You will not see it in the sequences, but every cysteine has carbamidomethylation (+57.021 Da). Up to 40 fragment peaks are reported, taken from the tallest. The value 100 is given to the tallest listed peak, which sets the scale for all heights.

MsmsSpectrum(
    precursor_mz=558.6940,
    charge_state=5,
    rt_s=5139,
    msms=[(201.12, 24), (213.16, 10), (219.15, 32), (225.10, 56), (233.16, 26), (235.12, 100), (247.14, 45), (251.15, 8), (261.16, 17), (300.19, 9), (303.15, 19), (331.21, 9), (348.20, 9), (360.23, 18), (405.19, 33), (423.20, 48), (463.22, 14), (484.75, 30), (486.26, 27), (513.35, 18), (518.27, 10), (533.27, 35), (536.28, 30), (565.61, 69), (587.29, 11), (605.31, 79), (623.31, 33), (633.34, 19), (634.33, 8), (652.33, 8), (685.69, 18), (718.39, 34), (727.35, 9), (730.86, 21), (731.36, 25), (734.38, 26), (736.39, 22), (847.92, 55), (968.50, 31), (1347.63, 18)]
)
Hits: {"HSPTLSLVFLPHLDYTPHTFGPNAK": "firm, 99%"}
Molecular formula: C131H193N33O35 | Precursor mass error: -0.0 ppm | Source protein: Type I phosphodiesterase/nucleotide pyrophosphatase family protein (MXAN_4303, Q1D4E5) | Taxon: Myxococcus xanthus | Precursor neutral mass: 2788.434 Da | Residues whose order the peaks leave open: H1-S2, P3-T4, F9-L10, D14-T16, P17-H18, G21-K25
Ion assignments:
mz,ion
201.12,y2-NH3
213.16,int. LV
219.15,int. VF-CO
225.10,b2
233.16,int. FL-CO
235.12,int. PH
247.14,int. VF
251.15,int. HL
261.16,int. FL
300.19,int. SLV
303.15,b6-H2O++
348.20,int. LPH
360.23,int. LVF
405.19,b4-H2O
423.20,b4
484.75,y9++
486.26,y5
518.27,b5-H2O
533.27,y14+++
536.28,b5
565.61,y15+++
605.31,b6-H2O
623.31,b6
633.34,y6
652.33,y17+++
718.39,b7-H2O
727.35,int. PHLDYT
730.86,y13++
731.36,y13++ isotope
734.38,y7
736.39,b7
847.92,y15++
968.50,y9
1347.63,y12

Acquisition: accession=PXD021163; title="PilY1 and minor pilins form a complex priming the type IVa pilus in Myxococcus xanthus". organism=Myxococcus xanthus DK 1622. Conditions of this sample: strain: DK1622 derivative. Enzymatic digestion was performed using trypsin. Analysis was carried out on Q Exactive.